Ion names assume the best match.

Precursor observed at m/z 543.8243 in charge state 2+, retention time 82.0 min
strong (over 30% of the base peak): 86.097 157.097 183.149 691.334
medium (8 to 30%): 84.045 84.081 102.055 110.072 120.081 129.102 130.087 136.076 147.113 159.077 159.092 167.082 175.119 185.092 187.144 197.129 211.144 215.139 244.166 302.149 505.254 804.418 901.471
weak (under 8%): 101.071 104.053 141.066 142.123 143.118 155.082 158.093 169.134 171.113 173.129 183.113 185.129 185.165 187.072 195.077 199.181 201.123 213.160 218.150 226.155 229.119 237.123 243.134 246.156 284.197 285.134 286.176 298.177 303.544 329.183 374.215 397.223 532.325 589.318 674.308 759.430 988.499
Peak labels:
mz,ion
147.113,y1 +K
218.150,y2 +A
589.318,y5 +LEE
759.430,y7 +AV
215.139,b2 +IT
129.102,y1-H2O
130.087,y1-NH3
201.123,y2-NH3
329.183,y3-H2O
197.129,b2-H2O
187.144,a2
284.197,internal LAV
286.176,internal TLA
84.045,imm. E-H2O
84.081,imm. K-NH3
86.097,imm. L/I
102.055,imm. E
Possible sequences: {"ITLAVLEEAK": 0.99}
Modified residues: none
Molecular formula: C49H87N11O16
Theoretical neutral mass: 1085.6332 Da
Matched intensity: 33%
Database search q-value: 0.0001
Neutral mass: 1085.634 Da

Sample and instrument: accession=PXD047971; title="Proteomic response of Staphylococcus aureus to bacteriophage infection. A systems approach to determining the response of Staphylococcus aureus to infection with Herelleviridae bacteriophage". Sample organism: Staphylococcus aureus. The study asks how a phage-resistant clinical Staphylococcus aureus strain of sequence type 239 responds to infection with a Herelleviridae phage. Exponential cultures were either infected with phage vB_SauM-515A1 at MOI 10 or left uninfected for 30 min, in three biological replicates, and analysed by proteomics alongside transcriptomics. Sample conditions: strain: SA191REV (sequence type 239); material: cells; medium: LB. enzyme=trypsin. The peptides were measured on Q Exactive HF.